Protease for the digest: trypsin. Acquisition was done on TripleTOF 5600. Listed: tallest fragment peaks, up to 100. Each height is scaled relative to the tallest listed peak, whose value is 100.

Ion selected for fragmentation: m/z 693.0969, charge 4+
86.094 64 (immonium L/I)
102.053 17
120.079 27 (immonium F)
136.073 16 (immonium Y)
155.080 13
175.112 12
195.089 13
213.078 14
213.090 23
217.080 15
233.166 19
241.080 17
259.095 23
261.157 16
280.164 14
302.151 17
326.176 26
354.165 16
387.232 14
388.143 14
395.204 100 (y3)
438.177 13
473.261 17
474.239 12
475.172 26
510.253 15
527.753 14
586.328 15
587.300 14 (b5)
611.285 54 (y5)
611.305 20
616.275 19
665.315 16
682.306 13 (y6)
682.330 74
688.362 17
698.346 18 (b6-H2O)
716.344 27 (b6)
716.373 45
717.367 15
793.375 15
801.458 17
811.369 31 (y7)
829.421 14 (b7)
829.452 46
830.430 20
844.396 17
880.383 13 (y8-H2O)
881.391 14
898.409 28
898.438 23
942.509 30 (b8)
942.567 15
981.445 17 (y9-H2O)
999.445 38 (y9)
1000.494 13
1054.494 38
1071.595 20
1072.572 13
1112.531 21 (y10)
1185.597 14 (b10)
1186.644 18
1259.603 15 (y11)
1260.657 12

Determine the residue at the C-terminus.
Arginine, written R.

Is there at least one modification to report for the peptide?
The answer is no.

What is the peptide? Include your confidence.
KLSEEEILENPDLFLTSEATDYGR
Chance of being right: 0.99

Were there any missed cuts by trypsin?
1; cleavage was missed after K1.

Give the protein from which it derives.
Reticulocalbin-2 (RCN2, Q14257), residues 282 to 305.

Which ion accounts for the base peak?
The peak at m/z 395.204 belongs to y3, i.e. the last 3 residues (YGR), charge 1+.